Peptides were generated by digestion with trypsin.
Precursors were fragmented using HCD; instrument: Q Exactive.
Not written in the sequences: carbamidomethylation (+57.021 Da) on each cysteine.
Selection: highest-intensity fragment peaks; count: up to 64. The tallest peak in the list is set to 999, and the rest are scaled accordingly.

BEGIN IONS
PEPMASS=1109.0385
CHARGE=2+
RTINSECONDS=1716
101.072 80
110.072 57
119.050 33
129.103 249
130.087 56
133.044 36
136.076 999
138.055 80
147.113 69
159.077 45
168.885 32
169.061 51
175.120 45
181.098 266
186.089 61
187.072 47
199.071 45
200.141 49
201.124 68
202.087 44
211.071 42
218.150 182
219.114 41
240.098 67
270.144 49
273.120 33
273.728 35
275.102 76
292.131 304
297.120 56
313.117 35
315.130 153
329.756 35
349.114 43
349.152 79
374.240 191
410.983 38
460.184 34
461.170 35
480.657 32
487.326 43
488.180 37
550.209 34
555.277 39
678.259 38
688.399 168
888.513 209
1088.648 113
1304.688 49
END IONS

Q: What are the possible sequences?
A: YQGEQGSYSETVSISNLGVAK
ID confidence: very high

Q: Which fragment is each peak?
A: 136.076 [imm(Y)], 292.131 [b2], 129.103 [y1-18], 888.513 [y9], 374.240 [y4], 218.150 [y2], 688.399 [y7], 315.130 [int QGE], 1088.648 [y11], 101.072 [imm(Q)], 349.152 [b3], 275.102 [b2-17], 147.113 [y1], 201.124 [y2-17], 186.089 [int QG], 130.087 [y1-17], 297.120 [int QGE-18], 169.061 [int GE-18], 200.141 [y2-18], 187.072 [int GE], 159.077 [int GE-28], 487.326 [y5], 461.170 [b4-17], 460.184 [b4-18], 273.120 [int QGS]